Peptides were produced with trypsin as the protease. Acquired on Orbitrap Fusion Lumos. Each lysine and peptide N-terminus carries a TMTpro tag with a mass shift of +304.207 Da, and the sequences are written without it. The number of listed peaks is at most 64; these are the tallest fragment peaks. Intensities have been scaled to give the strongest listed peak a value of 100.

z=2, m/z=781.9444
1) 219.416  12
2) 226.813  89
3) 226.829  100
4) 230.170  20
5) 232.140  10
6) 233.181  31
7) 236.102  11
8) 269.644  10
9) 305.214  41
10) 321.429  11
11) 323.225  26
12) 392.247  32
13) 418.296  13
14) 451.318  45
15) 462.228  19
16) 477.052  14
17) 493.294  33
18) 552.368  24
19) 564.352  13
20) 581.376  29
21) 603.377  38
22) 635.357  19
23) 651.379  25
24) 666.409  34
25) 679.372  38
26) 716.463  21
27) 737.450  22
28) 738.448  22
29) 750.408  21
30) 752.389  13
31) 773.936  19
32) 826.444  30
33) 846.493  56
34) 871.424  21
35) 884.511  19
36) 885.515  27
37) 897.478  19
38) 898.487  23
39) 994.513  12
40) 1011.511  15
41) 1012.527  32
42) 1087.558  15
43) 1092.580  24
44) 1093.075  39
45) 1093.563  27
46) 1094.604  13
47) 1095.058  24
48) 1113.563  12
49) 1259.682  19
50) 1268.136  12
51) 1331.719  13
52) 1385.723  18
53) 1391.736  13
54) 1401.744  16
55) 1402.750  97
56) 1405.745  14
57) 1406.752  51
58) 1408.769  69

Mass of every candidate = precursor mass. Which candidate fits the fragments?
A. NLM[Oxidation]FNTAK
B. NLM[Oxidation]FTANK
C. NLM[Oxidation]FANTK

C

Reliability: 98%
Explained peaks:
305.214 → tag ion
451.318 → y1
552.368 → y2
651.379 → a3
666.409 → y3
679.372 → b3
737.450 → y4
826.444 → b4
884.511 → y5
897.478 → b5
1011.511 → b6